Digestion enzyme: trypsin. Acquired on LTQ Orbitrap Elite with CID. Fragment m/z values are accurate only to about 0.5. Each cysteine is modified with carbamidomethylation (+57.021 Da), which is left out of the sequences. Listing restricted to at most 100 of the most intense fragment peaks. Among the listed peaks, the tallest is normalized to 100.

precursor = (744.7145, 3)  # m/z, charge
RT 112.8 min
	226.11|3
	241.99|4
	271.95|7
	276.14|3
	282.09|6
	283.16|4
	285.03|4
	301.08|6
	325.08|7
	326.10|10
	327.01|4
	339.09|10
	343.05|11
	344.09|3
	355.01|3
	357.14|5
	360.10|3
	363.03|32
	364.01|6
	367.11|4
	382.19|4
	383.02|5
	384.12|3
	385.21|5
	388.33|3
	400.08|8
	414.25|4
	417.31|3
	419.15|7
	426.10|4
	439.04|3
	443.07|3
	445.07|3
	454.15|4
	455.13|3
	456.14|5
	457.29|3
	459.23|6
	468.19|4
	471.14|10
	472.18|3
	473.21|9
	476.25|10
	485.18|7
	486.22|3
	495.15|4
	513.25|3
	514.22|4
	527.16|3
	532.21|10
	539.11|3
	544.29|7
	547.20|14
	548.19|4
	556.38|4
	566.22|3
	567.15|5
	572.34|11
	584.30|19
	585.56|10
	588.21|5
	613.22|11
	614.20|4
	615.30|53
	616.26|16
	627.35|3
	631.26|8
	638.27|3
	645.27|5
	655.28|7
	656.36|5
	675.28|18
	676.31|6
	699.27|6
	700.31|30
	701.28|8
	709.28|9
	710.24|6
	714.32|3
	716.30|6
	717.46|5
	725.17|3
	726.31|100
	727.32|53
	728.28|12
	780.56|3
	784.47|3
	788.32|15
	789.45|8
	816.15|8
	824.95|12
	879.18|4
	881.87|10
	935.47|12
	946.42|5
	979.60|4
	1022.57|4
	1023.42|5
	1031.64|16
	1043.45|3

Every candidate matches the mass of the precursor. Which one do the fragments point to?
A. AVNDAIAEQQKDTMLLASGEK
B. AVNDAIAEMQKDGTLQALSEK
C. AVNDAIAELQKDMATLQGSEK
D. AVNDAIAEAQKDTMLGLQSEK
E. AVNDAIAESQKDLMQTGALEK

Result: B, AVNDAIAEMQKDGTLQALSEK. Ion matches (b and y): 14 for A, 21 for B, 19 for C, 17 for D and 14 for E.

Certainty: high, 99%
Fragment ions:
363.03	y3
584.30	b6
675.28	y6
1031.64	y19 2+
788.32	y7
547.20	y5
824.95	y15 2+
935.47	b18 2+
471.14	b5
476.25	y4
881.87	y16 2+
400.08	b4
655.28	b7
364.01	y3 M+1
676.31	y6 M+1
946.42	y9
548.19	y5 M+1
285.03	b3
454.15	b5-NH3
566.22	b6-H2O
472.18	b5 M+1
638.27	b7-NH3
276.14	y2